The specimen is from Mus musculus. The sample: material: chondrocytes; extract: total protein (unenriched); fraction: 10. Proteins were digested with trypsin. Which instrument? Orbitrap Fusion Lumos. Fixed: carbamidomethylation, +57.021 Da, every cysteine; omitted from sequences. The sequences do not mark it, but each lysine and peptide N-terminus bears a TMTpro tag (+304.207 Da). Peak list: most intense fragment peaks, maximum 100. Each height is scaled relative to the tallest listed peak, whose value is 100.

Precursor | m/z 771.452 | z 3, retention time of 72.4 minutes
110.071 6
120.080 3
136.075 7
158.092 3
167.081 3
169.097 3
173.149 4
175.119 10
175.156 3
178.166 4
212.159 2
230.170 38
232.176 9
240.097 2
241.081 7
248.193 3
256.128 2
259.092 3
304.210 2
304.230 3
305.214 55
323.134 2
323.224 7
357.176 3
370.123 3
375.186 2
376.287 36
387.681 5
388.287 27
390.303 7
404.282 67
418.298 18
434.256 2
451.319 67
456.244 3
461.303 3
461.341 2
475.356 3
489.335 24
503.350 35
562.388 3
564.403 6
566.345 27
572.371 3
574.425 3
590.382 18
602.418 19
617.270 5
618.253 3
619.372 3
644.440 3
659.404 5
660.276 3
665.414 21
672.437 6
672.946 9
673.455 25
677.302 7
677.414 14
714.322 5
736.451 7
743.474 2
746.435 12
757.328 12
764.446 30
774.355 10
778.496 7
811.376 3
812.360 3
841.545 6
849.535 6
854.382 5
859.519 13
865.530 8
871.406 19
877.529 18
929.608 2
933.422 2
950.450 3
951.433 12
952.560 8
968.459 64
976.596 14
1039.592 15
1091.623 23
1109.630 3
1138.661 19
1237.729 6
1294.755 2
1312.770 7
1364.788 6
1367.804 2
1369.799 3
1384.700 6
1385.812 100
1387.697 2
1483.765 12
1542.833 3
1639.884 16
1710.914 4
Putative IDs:
1. LALAPAAKPPPPGTCSR (99%)
Mods: only the fixed ones | Elemental formula: C91[13C]14H176N24[15N]4O27S | Monoisotopic mass: 2311.3332 Da | Backbone bonds with an ion: 11 of 16 | Taxon: Mus musculus | Neutral mass: 2311.334 Da | Order not shown by the fragments: A7-K8, P12-S16
Fragment assignments:
m/z 158.092: y1-NH3
m/z 175.119: y1
m/z 256.128: int. PGT
m/z 305.214: cleaved tag
m/z 387.681: y7 2+
m/z 390.303: a1
m/z 418.298: b1
m/z 461.341: a2
m/z 489.335: b2
m/z 574.425: a3
m/z 602.418: b3
m/z 660.276: y6-NH3
m/z 672.437: int. PAAK
m/z 672.946: b8 2+
m/z 673.455: b4
m/z 677.302: y6
m/z 757.328: y7-NH3
m/z 774.355: y7
m/z 841.545: b6
m/z 854.382: y8-NH3
m/z 871.406: y8
m/z 950.450: y9-H2O
m/z 951.433: y9-NH3
m/z 968.459: y9
m/z 1542.833: y12
m/z 1639.884: y13
m/z 1710.914: y14
Probable co-eluting peptide: VVSSSIVDK/2 at m/z 771.47, with y1 451.319, b2 503.350, y2 566.345, b3 590.382, y3 665.414, b4 677.414, b5 764.446, y4 778.496, y5 865.530, b6 877.529, y6 952.560, b7 976.596, y7 1039.592, b8 1091.623, y8 1138.661